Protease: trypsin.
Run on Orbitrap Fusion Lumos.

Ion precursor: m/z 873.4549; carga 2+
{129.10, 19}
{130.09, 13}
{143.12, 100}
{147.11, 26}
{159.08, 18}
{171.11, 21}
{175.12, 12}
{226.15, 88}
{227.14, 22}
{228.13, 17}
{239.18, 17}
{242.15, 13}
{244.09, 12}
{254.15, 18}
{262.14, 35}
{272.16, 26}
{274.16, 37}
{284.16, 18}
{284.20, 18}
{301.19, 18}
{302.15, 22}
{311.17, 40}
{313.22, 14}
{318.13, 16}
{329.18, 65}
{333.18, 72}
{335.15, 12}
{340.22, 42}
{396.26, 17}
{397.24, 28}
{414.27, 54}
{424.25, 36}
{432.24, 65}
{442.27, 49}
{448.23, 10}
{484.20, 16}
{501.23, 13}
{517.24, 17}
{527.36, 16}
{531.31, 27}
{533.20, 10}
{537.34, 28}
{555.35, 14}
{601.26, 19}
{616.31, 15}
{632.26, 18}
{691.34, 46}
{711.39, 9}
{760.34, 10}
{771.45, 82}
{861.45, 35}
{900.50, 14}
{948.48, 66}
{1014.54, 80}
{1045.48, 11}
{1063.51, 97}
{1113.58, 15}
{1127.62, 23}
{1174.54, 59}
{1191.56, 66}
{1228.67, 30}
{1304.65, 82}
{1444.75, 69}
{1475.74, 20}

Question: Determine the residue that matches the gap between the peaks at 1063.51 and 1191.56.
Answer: The residue mass of glutamine (Q) is 128.06, which matches the gap of 128.05.

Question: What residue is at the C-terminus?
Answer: K = lysine.

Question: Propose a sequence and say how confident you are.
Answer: TGLGLLQDSGLC[Carbamidomethyl]VVADK
Chance of being right: 99%

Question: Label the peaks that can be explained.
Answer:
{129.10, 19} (y1-H2O)
{130.09, 13} (y1-NH3)
{143.12, 100} (internal GL-CO)
{147.11, 26} (y1)
{159.08, 18} (b2)
{171.11, 21} (internal GL)
{175.12, 12} (n/a)
{226.15, 88} (n/a)
{227.14, 22} (n/a)
{228.13, 17} (internal GLG)
{239.18, 17} (n/a)
{242.15, 13} (internal LQ)
{244.09, 12} (internal QD)
{254.15, 18} (b3-H2O)
{262.14, 35} (y2)
{272.16, 26} (b3)
{274.16, 37} (n/a)
{284.16, 18} (n/a)
{284.20, 18} (internal LGL)
{301.19, 18} (a4)
{302.15, 22} (n/a)
{311.17, 40} (b4-H2O)
{313.22, 14} (n/a)
{318.13, 16} (n/a)
{329.18, 65} (b4)
{333.18, 72} (y3)
{335.15, 12} (n/a)
{340.22, 42} (n/a)
{396.26, 17} (n/a)
{397.24, 28} (n/a)
{414.27, 54} (a5)
{424.25, 36} (b5-H2O)
{432.24, 65} (y4)
{442.27, 49} (b5)
{448.23, 10} (n/a)
{484.20, 16} (n/a)
{501.23, 13} (n/a)
{517.24, 17} (n/a)
{527.36, 16} (a6)
{531.31, 27} (y5)
{533.20, 10} (n/a)
{537.34, 28} (b6-H2O)
{555.35, 14} (b6)
{601.26, 19} (n/a)
{616.31, 15} (n/a)
{632.26, 18} (n/a)
{691.34, 46} (y6)
{711.39, 9} (n/a)
{760.34, 10} (n/a)
{771.45, 82} (n/a)
{861.45, 35} (y8)
{900.50, 14} (n/a)
{948.48, 66} (y9)
{1014.54, 80} (n/a)
{1045.48, 11} (n/a)
{1063.51, 97} (y10)
{1113.58, 15} (n/a)
{1127.62, 23} (n/a)
{1174.54, 59} (y11-NH3)
{1191.56, 66} (y11)
{1228.67, 30} (n/a)
{1304.65, 82} (y12)
{1444.75, 69} (n/a)
{1475.74, 20} (n/a)

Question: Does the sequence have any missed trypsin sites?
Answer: No missed sites.